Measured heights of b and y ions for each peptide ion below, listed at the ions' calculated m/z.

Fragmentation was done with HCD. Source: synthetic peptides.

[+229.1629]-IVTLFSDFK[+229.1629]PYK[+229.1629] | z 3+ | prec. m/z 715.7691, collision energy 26
343.254:15 <b1>
570.863:100 <y5 2+>
636.392:23 <y3>
755.458:46 <b9 2+>
852.492:15 <y10 2+>
902.026:23 <y11 2+>
1005.582:38 <b7>

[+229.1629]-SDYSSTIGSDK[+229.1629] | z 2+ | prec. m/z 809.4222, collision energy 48
317.202:23 <b1>
376.276:42 <y1>
432.229:100 <b2>
491.303:4 <y2>
578.335:3 <y3>
595.292:13 <b3>
635.356:8 <y4>
682.325:13 <b4>
748.440:2 <y5>
769.357:9 <b5>
849.488:1 <y6>
870.404:4 <b6>

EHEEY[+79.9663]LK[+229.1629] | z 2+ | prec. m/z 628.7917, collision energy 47
267.109:100 <b2>
376.276:73 <y1>
396.151:24 <b3>
489.360:34 <y2>
525.194:2 <b4>
732.389:8 <y3>
861.432:3 <y4>

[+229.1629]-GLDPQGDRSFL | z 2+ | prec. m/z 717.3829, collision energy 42
279.170:3 <y2>
287.192:17 <b1>
400.276:14 <b2>
515.303:100 <b3>
522.303:16 <y4>
534.785:3 <b8 2+>
612.355:2 <b4>
694.352:2 <y6>
740.414:4 <b5>
797.435:1 <b6>
822.410:1 <y7>
912.462:4 <b7>
919.463:53 <y8>

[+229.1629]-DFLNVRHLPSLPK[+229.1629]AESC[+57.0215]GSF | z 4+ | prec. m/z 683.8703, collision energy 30
166.086:49 <y1>
253.118:19 <y2>
310.140:4 <y3>
345.197:15 <b1>
470.170:6 <y4>
470.268:17 <b10 3+>
487.785:6 <b6 2+>
507.963:11 <b11 3+>
556.314:8 <b7 2+>
557.202:6 <y5>
606.300:9 <y9 2+>
612.856:30 <b8 2+>
659.400:68 <b13 3+>
661.383:6 <b9 2+>
683.079:47 <b14 3+>
704.899:30 <b10 2+>
726.093:100 <b15 3+>
754.884:6 <y12 2+>
755.104:43 <b16 3+>
761.441:45 <b11 2+>
808.447:25 <b17 3+>
818.461:11 <b5>
827.454:60 <b18 3+>
856.465:40 <b19 3+>
1211.593:6 <y9>

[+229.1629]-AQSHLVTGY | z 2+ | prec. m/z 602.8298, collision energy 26
182.081:5 <y1>
239.103:4 <y2>
327.182:56 <b4 2+>
340.150:11 <y3>
383.724:100 <b5 2+>
429.266:1 <b2>
433.258:73 <b6 2+>
439.219:5 <y4>
483.782:34 <b7 2+>
512.293:25 <b8 2+>
516.298:4 <b3>
552.303:2 <y5>
653.357:28 <b4>
766.441:20 <b5>
865.509:18 <b6>

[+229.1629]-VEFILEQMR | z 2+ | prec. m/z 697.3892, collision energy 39
175.119:100 <y1>
306.159:17 <y2>
329.239:67 <b1>
434.218:64 <y3>
458.281:72 <b2>
563.261:12 <y4>
605.350:79 <b3>
676.345:21 <y5>
718.434:96 <b4>
789.429:15 <y6>
831.518:47 <b5>
936.497:34 <y7>
960.560:40 <b6>
1065.540:46 <y8>
1088.619:16 <b7>

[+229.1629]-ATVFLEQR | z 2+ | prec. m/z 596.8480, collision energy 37
175.119:53 <y1>
301.207:26 <b1>
303.178:100 <y2>
402.255:25 <b2>
432.220:4 <y3>
501.323:46 <b3>
545.304:5 <y4>
648.392:65 <b4>
692.373:9 <y5>
761.476:30 <b5>
791.441:6 <y6>
890.518:27 <b6>
892.489:14 <y7>
1018.577:6 <b7>

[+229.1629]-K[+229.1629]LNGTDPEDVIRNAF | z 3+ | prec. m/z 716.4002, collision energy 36
166.086:3 <y1>
294.218:4 <b1 2+>
350.760:3 <b2 2+>
407.781:6 <b3 2+>
436.292:4 <b4 2+>
486.816:5 <b5 2+>
507.267:2 <y4>
530.775:2 <y9 2+>
544.329:100 <b6 2+>
587.428:2 <b1>
592.856:1 <b7 2+>
620.352:3 <y5>
657.377:5 <b8 2+>
714.890:24 <b9 2+>
719.420:14 <y6>
764.425:8 <b10 2+>
820.967:1 <b11 2+>
834.447:5 <y7>
963.489:2 <y8>
1060.542:37 <y9>
1087.651:2 <b6>
1175.569:1 <y10>
1333.638:1 <y12>

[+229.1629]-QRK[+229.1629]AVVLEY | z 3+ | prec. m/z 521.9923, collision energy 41
182.081:100 <y1>
358.229:4 <b1>
436.298:4 <b3 2+>
471.816:37 <b4 2+>
514.330:7 <b2>
521.350:100 <b5 2+>
570.885:74 <b6 2+>
627.427:23 <b7 2+>
691.948:9 <b8 2+>
1041.693:9 <b5>

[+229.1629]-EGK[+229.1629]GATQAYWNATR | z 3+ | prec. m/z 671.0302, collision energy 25
175.119:45 <y1>
347.204:14 <y3>
359.213:12 <b1>
387.250:13 <b3 2+>
415.760:6 <b4 2+>
451.279:34 <b5 2+>
461.247:7 <y4>
501.803:30 <b6 2+>
565.832:53 <b7 2+>
601.351:55 <b8 2+>
647.326:37 <y5>
682.882:100 <b9 2+>
775.922:21 <b10 2+>
810.389:21 <y6>
826.939:45 <y13 2+>
832.943:34 <b11 2+>
868.462:34 <b12 2+>
881.426:26 <y7>
918.986:44 <b13 2+>
1009.485:19 <y8>
1110.533:18 <y9>
1238.591:7 <y11>

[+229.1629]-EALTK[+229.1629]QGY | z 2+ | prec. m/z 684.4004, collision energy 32
182.081:3 <y1>
359.213:83 <b1>
367.161:4 <y3>
430.250:63 <b2>
501.323:74 <b5 2+>
543.334:73 <b3>
565.353:100 <b6 2+>
593.863:74 <b7 2+>
644.382:42 <b4>
724.419:48 <y4>
825.467:73 <y5>
938.551:52 <y6>
1001.640:5 <b5>
1009.588:91 <y7>